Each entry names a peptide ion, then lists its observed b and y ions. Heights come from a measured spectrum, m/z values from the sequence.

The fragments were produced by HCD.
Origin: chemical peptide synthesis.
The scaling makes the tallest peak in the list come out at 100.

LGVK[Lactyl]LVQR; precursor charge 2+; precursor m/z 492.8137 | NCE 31
171.113 : 27.8 <b2>
175.119 : 33.4 <y1>
270.181 : 7.5 <b3>
303.178 : 21.4 <y2>
358.227 : 32.1 <y5 2+>
402.246 : 32.0 <y3>
405.758 : 0.6 <b7 2+>
407.761 : 23.2 <y6 2+>
436.272 : 4.2 <y7 2+>
470.297 : 14.4 <b4>
515.330 : 90.0 <y4>
583.381 : 4.4 <b5>
682.450 : 2.0 <b6>
715.446 : 100.0 <y5>
810.508 : 0.5 <b7>
814.515 : 21.4 <y6>
871.536 : 50.4 <y7>

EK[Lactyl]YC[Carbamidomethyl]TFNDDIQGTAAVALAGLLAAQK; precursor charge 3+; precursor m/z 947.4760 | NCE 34
147.113 : 23.9 <y1>
275.171 : 19.2 <y2>
330.166 : 43.1 <b2>
346.208 : 47.8 <y3>
417.246 : 75.1 <y4>
493.229 : 28.9 <b3>
530.330 : 32.5 <y5>
643.414 : 13.5 <y6>
700.435 : 100.0 <y7>
771.472 : 66.5 <y8>
772.322 : 8.7 <b12 2+>
884.556 : 53.4 <y9>
955.594 : 69.9 <y10>
1054.662 : 30.2 <y11>
1125.699 : 29.3 <y12>
1196.736 : 16.2 <y13>
1297.784 : 4.3 <y14>
1354.805 : 21.7 <y15>
1543.637 : 5.0 <b12>

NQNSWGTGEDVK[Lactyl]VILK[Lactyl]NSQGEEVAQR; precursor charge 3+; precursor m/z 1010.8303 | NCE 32
175.119 : 75.0 <y1>
243.109 : 42.3 <b2>
303.178 : 13.6 <y2>
357.152 : 2.5 <b3>
374.215 : 100.0 <y3>
444.184 : 15.3 <b4>
473.283 : 54.6 <y4>
602.326 : 29.2 <y5>
630.263 : 17.2 <b5>
659.323 : 31.2 <y11 2+>
694.807 : 4.5 <b12 2+>
715.865 : 2.4 <y12 2+>
744.342 : 7.7 <b13 2+>
788.332 : 4.2 <b7>
788.390 : 70.8 <y7>
821.942 : 7.4 <y14 2+>
916.448 : 9.3 <y8>
1093.569 : 31.1 <y18 2+>
1117.523 : 75.9 <y10>
1150.561 : 3.7 <b20 2+>
1188.492 : 23.4 <b11>
1317.639 : 18.1 <y11>
1329.138 : 6.3 <b23 2+>
1364.657 : 4.4 <b24 2+>
1388.608 : 15.2 <b12>
1394.691 : 3.2 <y24 2+>
1430.723 : 38.8 <y12>
1487.676 : 9.1 <b13>
1642.876 : 3.6 <y14>

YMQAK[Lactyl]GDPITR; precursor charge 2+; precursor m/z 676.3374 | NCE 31
175.119 : 26.5 <y1>
276.167 : 10.4 <y2>
295.111 : 13.8 <b2>
389.251 : 1.6 <y3>
423.170 : 21.5 <b3>
429.738 : 1.3 <y7 2+>
465.256 : 1.4 <y8 2+>
482.216 : 0.5 <b8 2+>
486.303 : 100.0 <y4>
494.207 : 7.4 <b4>
529.285 : 5.4 <y9 2+>
589.282 : 0.4 <b10 2+>
594.806 : 5.8 <y10 2+>
601.330 : 6.8 <y5>
658.352 : 59.7 <y6>
694.323 : 3.9 <b5>
858.468 : 37.6 <y7>
929.505 : 54.2 <y8>
963.424 : 3.2 <b8>
1057.564 : 29.2 <y9>
1177.556 : 0.9 <b10>

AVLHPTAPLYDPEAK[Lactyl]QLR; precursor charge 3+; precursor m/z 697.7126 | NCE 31
171.113 : 8.3 <b2>
175.119 : 58.2 <y1>
288.203 : 42.7 <y2>
310.182 : 5.3 <b6 2+>
394.227 : 16.4 <b8 2+>
408.732 : 1.2 <y6 2+>
416.262 : 20.5 <y3>
421.256 : 30.6 <b4>
450.769 : 1.8 <b9 2+>
457.259 : 81.4 <y7 2+>
514.772 : 2.1 <y8 2+>
532.300 : 8.3 <b10 2+>
619.356 : 7.1 <b6>
687.415 : 53.6 <y5>
690.393 : 86.3 <b7>
701.372 : 4.0 <y11 2+>
738.380 : 6.0 <b14 2+>
787.446 : 2.5 <b8>
816.457 : 47.7 <y6>
900.530 : 45.0 <b9>
913.510 : 100.0 <y7>
1028.537 : 18.3 <y8>
1063.594 : 28.3 <b10>
1178.620 : 20.6 <b11>
1191.600 : 6.4 <y9>

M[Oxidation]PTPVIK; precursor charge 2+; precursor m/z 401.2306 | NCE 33
147.113 : 100.0 <y1>
228.663 : 2.3 <y4 2+>
245.095 : 27.5 <b2>
260.197 : 57.4 <y2>
327.713 : 10.8 <y6 2+>
346.143 : 8.0 <b3>
359.265 : 7.0 <y3>
456.318 : 46.3 <y4>
542.264 : 6.1 <b5>
557.366 : 13.9 <y5>
654.419 : 15.7 <y6>

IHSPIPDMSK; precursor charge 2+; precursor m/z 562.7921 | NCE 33
147.113 : 20.4 <y1>
234.145 : 12.8 <y2>
251.150 : 87.9 <b2>
338.182 : 28.4 <b3>
365.185 : 17.2 <y3>
435.235 : 3.1 <b4>
506.250 : 14.1 <y9 2+>
548.319 : 2.9 <b5>
577.265 : 100.0 <y5>
690.349 : 5.5 <y6>
787.402 : 39.6 <y7>
874.434 : 55.8 <y8>

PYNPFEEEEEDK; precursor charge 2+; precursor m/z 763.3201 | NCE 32
147.113 : 44.3 <y1>
261.123 : 100.0 <b2>
262.140 : 47.9 <y2>
375.166 : 76.4 <b3>
391.182 : 33.3 <y3>
472.219 : 39.8 <b4>
520.225 : 24.0 <y4>
576.241 : 23.9 <y9 2+>
633.262 : 10.0 <y10 2+>
649.268 : 15.5 <y5>
778.310 : 27.6 <y6>
907.353 : 13.6 <y7>
1054.421 : 12.1 <y8>
1151.474 : 94.6 <y9>
1265.517 : 61.3 <y10>